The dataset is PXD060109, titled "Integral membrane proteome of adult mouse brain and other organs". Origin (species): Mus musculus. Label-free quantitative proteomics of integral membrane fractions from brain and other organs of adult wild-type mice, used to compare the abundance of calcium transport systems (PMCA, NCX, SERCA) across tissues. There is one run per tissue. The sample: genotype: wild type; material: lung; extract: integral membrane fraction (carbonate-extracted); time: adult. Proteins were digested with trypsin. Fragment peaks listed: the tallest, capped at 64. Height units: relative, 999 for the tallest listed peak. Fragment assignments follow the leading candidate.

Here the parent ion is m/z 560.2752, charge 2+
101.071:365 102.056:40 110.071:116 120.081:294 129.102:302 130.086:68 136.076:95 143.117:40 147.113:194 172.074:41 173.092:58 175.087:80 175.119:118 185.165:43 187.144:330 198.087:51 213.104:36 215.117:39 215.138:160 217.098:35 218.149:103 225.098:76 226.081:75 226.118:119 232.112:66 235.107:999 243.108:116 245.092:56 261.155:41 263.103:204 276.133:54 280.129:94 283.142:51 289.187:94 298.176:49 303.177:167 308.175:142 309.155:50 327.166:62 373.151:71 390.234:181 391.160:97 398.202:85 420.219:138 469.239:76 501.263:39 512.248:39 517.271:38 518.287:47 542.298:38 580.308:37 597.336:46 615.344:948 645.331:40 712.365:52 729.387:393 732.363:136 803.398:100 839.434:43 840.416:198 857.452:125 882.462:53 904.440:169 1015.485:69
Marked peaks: 147.113 y1 +K | 218.149 y2 +A | 289.187 y3 +A | 390.234 y4 +T | 518.287 y5 +Q | 615.344 y6 +P | 308.175 y6²⁺ | 729.387 y7 +N | 857.452 y8 +Q | 263.103 b2 +DF | 391.160 b3 +Q | 129.102 y1-H2O | 130.086 y1-NH3 | 501.263 y5-NH3 | 597.336 y6-H2O | 712.365 y7-NH3 | 839.434 y8-H2O | 840.416 y8-NH3 | 420.219 y8-H2O²⁺ | 245.092 b2-H2O | 373.151 b3-H2O | 235.107 a2 | 173.092 int. TA | 226.118 int. PQ | 243.108 int. QN | 276.133 int. FQ | 309.155 int. PQT-H2O | 327.166 int. PQT | 398.202 int. PQTA | 469.239 int. PQTAA | 101.071 imm Q | 120.081 imm F
Top candidate: DFQNPQTAAK
Conf.: secure, 99%
Runners-up: -
Mods: none; Elemental formula: C48H74N14O17; Monoisotopic mass: 1118.5356 Da; Matched intensity: 69%; Cleavages seen: 8 of 9; Organism: Mus musculus; Residues the ladder does not order: D1-F2